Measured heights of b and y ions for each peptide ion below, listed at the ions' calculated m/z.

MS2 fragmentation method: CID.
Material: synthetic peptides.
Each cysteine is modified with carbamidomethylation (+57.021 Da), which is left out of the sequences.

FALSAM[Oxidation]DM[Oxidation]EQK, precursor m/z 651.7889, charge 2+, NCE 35
219.113 17 = b2, 275.171 4 = y2, 332.197 12 = b3, 404.214 5 = y3, 407.159 1 = y6++, 419.229 8 = b4, 442.678 3 = y7++, 486.194 4 = y8++,
490.266 7 = b5, 542.736 100 = y9++, 551.249 10 = y4, 578.255 8 = y10++, 637.301 6 = b6, 666.276 15 = y5, 752.328 6 = b7, 813.312 32 = y6,
884.349 36 = y7, 899.364 3 = b8, 971.381 83 = y8, 1028.406 5 = b9, 1084.465 14 = y9, 1155.502 1 = y10, 1156.465 10 = b10

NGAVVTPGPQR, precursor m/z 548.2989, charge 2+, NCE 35
172.072 4 = b2, 175.119 8 = y1, 243.109 31 = b3, 303.178 3 = y2, 328.180 3 = y6++, 342.177 39 = b4, 400.230 9 = y3, 427.248 7 = y8++,
441.246 57 = b5, 457.252 15 = y4, 491.277 41 = y10++, 542.293 15 = b6, 554.305 34 = y5, 639.346 8 = b7, 655.352 50 = y6, 696.367 9 = b8,
754.421 100 = y7, 793.420 6 = b9, 853.489 25 = y8, 921.479 6 = b10, 924.526 4 = y9, 981.548 5 = y10

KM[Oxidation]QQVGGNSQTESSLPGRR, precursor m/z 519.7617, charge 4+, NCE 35
162.436 1 = y4+++, 166.114 1 = y2++, 175.119 1 = y1, 200.131 1 = y5+++, 202.602 1 = b3++, 229.142 1 = y6+++, 243.151 1 = y4++, 258.152 4 = y7+++,
266.631 8 = b4++, 276.138 3 = b2, 299.693 2 = y5++, 301.167 1 = y8+++, 316.165 27 = b5++, 334.849 1 = y9+++, 343.209 1 = y6++, 344.676 10 = b6++,
373.187 5 = b7++, 377.535 2 = y10+++, 386.725 3 = y7++, 388.242 1 = y3, 404.196 4 = b3, 406.546 2 = y11+++, 444.560 6 = y12+++, 451.246 8 = y8++,
463.567 6 = y13+++, 473.724 7 = b9++, 485.294 1 = y4, 501.770 15 = y9++, 515.597 1 = y15+++, 532.255 29 = b4, 558.284 2 = y16+++, 565.799 15 = y10++,
588.277 2 = b11++, 598.378 1 = y5, 600.970 2 = y17+++, 609.315 21 = y11++, 631.323 14 = b5, 634.643 1 = b18+++, 649.982 2 = y18+++, 652.799 1 = b12++,
666.337 11 = y12++, 688.345 6 = b6, 694.847 23 = y13++, 723.358 100 = y14++, 739.831 1 = b14++, 745.366 3 = b7, 772.892 10 = y15++, 796.373 1 = b15++,
836.922 1 = y16++, 859.409 2 = b8, 873.410 1 = b17++, 901.485 1 = y8, 946.441 1 = b9, 951.460 1 = b18++, 1074.500 1 = b10, 1130.591 1 = y10,
1175.547 1 = b11

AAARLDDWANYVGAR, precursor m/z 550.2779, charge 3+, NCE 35
175.119 4 = y1, 214.119 1 = b3, 242.156 1 = b5++, 246.156 4 = y2, 283.158 4 = y5++, 299.669 1 = b6++, 303.178 69 = y3, 340.180 14 = y6++,
357.182 2 = b7++, 370.220 1 = b4, 375.698 9 = y7++, 402.246 100 = y4, 450.222 35 = b8++, 468.738 9 = y8++, 483.304 4 = b5, 485.741 84 = b9++,
526.251 4 = y9++, 542.762 26 = b10++, 565.309 45 = y5, 583.765 1 = y10++, 598.331 5 = b6, 624.294 81 = b11++, 640.307 2 = y11++, 673.828 50 = b12++,
679.352 69 = y6, 702.339 10 = b13++, 713.358 12 = b7, 718.357 2 = y12++, 737.857 5 = b14++, 750.389 13 = y7, 753.876 7 = y13++, 789.395 1 = y14++,
899.437 14 = b8, 936.469 1 = y8, 970.474 17 = b9, 1051.496 1 = y9, 1084.517 8 = b10, 1247.580 1 = b11

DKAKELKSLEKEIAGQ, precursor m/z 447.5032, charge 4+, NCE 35
147.076 6 = y1, 148.425 1 = b4+++, 158.087 1 = b3++, 191.439 1 = b5+++, 204.098 6 = y2, 222.134 1 = b4++, 229.134 1 = b6+++, 244.129 1 = b2,
275.135 4 = y3, 286.656 1 = b5++, 300.843 1 = b8+++, 315.166 1 = b3, 323.182 1 = y6++, 338.538 1 = b9+++, 343.198 1 = b6++, 368.208 1 = y10+++,
381.552 1 = b10+++, 388.219 1 = y4, 407.245 5 = b7++, 424.250 7 = b11+++, 443.261 1 = b4, 448.917 1 = y12+++, 450.761 1 = b8++, 467.265 5 = b12+++,
487.761 1 = y9++, 491.615 1 = y13+++, 504.959 49 = b13+++, 507.303 4 = b9++, 515.294 4 = y14+++, 517.262 2 = y5, 528.638 100 = b14+++, 547.645 50 = b15+++,
551.809 1 = y10++, 571.824 5 = b10++, 572.304 6 = b5, 608.351 1 = y11++, 635.872 2 = b11++, 645.357 1 = y6, 672.872 1 = y12++, 685.388 1 = b6,
700.393 5 = b12++, 736.920 1 = y13++, 756.935 1 = b13++, 772.438 1 = y14++, 774.399 1 = y7, 792.454 1 = b14++, 813.483 1 = b7, 820.965 1 = b15++,
836.486 1 = y15++, 887.483 1 = y8, 900.515 1 = b8, 1013.599 1 = b9, 1142.642 1 = b10